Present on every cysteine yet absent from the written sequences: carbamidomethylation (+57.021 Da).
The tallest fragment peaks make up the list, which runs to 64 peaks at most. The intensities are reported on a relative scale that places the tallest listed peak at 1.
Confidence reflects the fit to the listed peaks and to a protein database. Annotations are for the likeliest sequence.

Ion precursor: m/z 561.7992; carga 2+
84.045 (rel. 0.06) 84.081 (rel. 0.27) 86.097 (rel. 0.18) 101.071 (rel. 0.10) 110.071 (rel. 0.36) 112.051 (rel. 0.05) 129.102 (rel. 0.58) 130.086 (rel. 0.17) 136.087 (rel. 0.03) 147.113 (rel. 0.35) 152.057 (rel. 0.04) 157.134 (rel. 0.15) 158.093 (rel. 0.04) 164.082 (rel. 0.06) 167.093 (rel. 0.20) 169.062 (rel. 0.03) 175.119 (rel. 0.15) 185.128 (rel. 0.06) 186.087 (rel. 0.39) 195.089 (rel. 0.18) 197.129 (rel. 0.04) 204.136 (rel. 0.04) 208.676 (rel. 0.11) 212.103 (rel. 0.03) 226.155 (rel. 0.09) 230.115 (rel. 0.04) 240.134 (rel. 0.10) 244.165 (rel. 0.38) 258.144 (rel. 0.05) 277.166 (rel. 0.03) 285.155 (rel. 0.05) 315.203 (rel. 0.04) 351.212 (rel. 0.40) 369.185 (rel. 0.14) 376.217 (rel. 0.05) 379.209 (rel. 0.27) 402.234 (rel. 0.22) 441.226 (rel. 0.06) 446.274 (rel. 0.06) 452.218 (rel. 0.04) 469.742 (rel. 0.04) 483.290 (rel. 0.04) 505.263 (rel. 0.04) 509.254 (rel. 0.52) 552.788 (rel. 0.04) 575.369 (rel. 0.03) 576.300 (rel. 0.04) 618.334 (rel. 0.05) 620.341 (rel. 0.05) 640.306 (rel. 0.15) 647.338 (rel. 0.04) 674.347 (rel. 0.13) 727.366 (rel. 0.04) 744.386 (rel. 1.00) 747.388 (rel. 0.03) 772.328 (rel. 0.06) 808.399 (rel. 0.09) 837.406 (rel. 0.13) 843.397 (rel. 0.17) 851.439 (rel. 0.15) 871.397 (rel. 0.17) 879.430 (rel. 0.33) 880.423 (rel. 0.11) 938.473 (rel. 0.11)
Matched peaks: 147.113 (y(1) +K); 376.217 (y(3) +TQ); 505.263 (y(4) +E); 576.300 (y(5) +A); 647.338 (y(6) +A); 744.386 (y(7) +P); 441.226 (y(8)^2 +H); 938.473 (y(9) +G); 469.742 (y(9)^2); 185.128 (b(2) +AL); 379.209 (b(4) +GH); 618.334 (b(7) +PAA); 747.388 (b(8) +E); 129.102 (y(1)-18); 130.086 (y(1)-17); 258.144 (y(2)-17); 727.366 (y(7)-17); 157.134 (a(2)); 351.212 (a(4)); 552.788 (parent-18^2); 240.134 (int(PAA)); 84.045 (Imm-E-18); 84.081 (Imm-K-17); 86.097 (Imm-L/I); 101.071 (Imm-Q); 110.071 (Imm-H)
Best candidate: ALGHPAAETQK (prob. 99%)
PTMs: none
Error: +0.8 ppm
Explained intensity: 50%
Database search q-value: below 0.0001
Source protein: Protein-export membrane protein SecF (secF, A0A9R0UAL1)
Location: 101-111
Neutral mass: 1121.584 Da
Order not fixed by the main ion series: A1-L2, T9-Q10

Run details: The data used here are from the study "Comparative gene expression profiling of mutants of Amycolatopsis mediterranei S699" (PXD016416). Species of origin: Amycolatopsis mediterranei S699. Conditions of this sample: material: cells. Peptides were generated by digestion with trypsin. Tandem mass spectra were obtained on Q Exactive.